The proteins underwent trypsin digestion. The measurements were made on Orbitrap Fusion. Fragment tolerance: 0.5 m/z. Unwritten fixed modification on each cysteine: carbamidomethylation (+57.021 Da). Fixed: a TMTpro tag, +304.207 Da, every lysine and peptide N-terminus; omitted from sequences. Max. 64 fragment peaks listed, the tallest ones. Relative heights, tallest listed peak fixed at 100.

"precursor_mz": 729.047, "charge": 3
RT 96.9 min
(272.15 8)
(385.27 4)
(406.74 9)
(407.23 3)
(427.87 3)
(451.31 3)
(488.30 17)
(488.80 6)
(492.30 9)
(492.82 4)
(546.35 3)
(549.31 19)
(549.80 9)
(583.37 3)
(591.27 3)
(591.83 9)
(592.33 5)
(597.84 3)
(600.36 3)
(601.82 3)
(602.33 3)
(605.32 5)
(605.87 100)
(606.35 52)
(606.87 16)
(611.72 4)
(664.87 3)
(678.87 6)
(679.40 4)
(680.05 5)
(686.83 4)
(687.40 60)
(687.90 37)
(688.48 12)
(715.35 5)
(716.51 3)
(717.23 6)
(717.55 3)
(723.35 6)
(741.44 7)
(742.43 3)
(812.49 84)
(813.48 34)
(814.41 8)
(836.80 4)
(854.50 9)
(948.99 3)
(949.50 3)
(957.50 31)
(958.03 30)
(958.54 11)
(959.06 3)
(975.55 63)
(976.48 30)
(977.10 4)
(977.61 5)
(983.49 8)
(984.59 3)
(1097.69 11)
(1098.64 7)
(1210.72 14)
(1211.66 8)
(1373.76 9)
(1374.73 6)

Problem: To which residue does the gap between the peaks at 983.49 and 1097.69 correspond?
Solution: Measured gap 114.20 versus residue mass 114.04: a match to asparagine (N).

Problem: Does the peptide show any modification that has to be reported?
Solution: Modifications to report: none.

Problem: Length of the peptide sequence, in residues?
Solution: Length: 15 residues.

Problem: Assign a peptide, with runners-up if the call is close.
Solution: SWYLENIYPDSQIPR (0.99)

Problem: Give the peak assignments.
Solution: y2 = 272.15; y3 = 385.27; y7++ = 406.74; y8++ = 488.30; b5++ = 492.30; b6++ = 549.31; y5-NH3 = 583.37; y5 = 600.36; y10++ = 601.82; b7++ = 605.87; b8++ = 687.40; y6 = 715.35; y6 13C = 716.51; b3 = 741.44; b3 13C = 742.43; y7 = 812.49; y7 13C = 813.48; b4 = 854.50; b13++ = 957.50; y8 = 975.55; y8 13C = 976.48; b5 = 983.49; b5 13C = 984.59; b6 = 1097.69; b6 13C = 1098.64; b7 = 1210.72; b7 13C = 1211.66; b8 = 1373.76; b8 13C = 1374.73

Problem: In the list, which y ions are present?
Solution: y2, y3, y5, y6, y7, y8 and y10.

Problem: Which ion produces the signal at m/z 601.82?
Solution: m/z 601.82 is identified as y10++, representing the last 10 residues (NIYPDSQIPR), charge 2+.

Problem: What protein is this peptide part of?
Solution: Polypeptide N-acetylgalactosaminyltransferase (GALNT13, A0A1D5QMU1), residues 411 to 425 (shared; other genes: 3).